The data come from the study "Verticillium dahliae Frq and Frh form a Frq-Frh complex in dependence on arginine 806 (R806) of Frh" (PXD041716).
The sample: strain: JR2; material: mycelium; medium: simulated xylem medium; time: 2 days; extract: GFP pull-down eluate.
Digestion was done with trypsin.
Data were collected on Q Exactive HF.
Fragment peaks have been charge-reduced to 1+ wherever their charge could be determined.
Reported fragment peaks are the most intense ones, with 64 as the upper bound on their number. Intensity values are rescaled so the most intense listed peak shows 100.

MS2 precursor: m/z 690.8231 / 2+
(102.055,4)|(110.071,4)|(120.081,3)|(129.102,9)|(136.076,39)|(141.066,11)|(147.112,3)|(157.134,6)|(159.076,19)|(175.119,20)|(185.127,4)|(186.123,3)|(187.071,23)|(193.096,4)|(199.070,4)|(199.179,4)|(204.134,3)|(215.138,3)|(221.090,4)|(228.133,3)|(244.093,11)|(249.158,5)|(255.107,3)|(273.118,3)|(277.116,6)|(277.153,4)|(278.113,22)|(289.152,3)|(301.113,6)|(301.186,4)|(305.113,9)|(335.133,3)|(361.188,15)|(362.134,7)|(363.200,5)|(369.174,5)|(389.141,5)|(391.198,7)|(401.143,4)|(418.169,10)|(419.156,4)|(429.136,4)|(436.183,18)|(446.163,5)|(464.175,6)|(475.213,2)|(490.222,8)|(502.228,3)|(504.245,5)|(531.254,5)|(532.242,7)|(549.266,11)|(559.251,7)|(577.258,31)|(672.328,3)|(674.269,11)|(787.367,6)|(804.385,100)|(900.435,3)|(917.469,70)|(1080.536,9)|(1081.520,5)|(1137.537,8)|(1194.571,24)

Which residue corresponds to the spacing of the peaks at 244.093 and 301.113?
The gap equals 57.020 and corresponds to glycine (G), which has a residue mass of 57.021.

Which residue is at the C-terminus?
That is arginine (R).

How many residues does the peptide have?
13 amino acid residues.

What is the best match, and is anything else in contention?
  GEGGYLLNSEGER - 0.99

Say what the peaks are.
102.055 immonium E; 136.076 immonium Y; 159.076 a2; 175.119 y1; 187.071 b2; 193.096 internal-GY-CO; 221.090 internal-GY; 228.133 internal-LN; 244.093 b3; 249.158 internal-YL-CO; 273.118 a4; 277.153 internal-YL; 278.113 internal-GGY; 301.113 b4; 361.188 y3; 391.198 internal-GGYL; 436.183 a5; 446.163 b5-H2O; 464.175 b5; 490.222 y4; 549.266 a6; 559.251 b6-H2O; 577.258 b6; 672.328 b7-H2O; 674.269 y6-NH3; 787.367 b8-NH3; 804.385 b8; 900.435 y8-NH3; 917.469 y8; 1080.536 y9; 1137.537 y10; 1194.571 y11

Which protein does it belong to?
Succinate dehydrogenase [ubiquinone] flavoprotein subunit, mitochondrial (BJF96_g2083, A0A2J8F223), residues 313 to 325.

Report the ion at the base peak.
m/z 804.385 is b8: the first 8 residues (GEGGYLLN), charge 1+.

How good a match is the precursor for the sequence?
The m/z calculates to 690.8231, so the error is -0.1 ppm.

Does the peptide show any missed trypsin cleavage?
No missed sites.